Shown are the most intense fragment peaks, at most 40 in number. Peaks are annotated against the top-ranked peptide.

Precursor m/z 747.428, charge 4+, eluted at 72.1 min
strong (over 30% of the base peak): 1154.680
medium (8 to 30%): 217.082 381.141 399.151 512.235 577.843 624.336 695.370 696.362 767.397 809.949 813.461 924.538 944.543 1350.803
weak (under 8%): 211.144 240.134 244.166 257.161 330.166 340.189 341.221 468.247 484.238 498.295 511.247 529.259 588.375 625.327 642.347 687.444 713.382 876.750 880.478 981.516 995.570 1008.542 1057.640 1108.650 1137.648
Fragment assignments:
* 588.375 = y5
* 687.444 = y6
* 944.543 = y8
* 1057.640 = y9
* 1154.680 = y10
* 577.843 = y10 2+
* 1350.803 = y12
* 924.538 = y16 2+
* 1137.648 = y20 2+
* 529.259 = b5
* 642.347 = b6
* 713.382 = b7
* 399.151 = b4-NH3
* 511.247 = b5-H2O
* 512.235 = b5-NH3
* 624.336 = b6-H2O
* 625.327 = b6-NH3
* 695.370 = b7-H2O
* 696.362 = b7-NH3
* 767.397 = b8-NH3
* 809.949 = b15-H2O 2+
* 211.144 = int. PL
* 217.082 = int. SE
* 257.161 = int. QK
* 330.166 = int. SEI
* 340.189 = int. PLE
* 341.221 = int. NLL
* 468.247 = int. PLEQ
Best candidate: QASEILAAQNLLQKQPVPLEQVEALKK
Assignment confidence: probable
Theoretical neutral mass: 2985.6863 Da | Intensity explained: 80% | Source protein: Uveal autoantigen with coiled-coil domains and ankyrin repeats (Uaca, Q8CGB3) | Position in protein: 1098-1124 | Organism: Mus musculus

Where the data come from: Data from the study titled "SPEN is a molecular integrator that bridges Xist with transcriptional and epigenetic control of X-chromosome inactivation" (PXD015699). Derived from Mus musculus. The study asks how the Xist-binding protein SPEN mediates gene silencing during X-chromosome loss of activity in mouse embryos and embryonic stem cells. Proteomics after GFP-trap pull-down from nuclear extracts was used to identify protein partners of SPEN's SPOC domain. Conditions of this sample: material: nuclear extract; extract: GFP-trap immunoprecipitate. Digestion: trypsin. Instrument and fragmentation method: Q Exactive HF-X, HCD.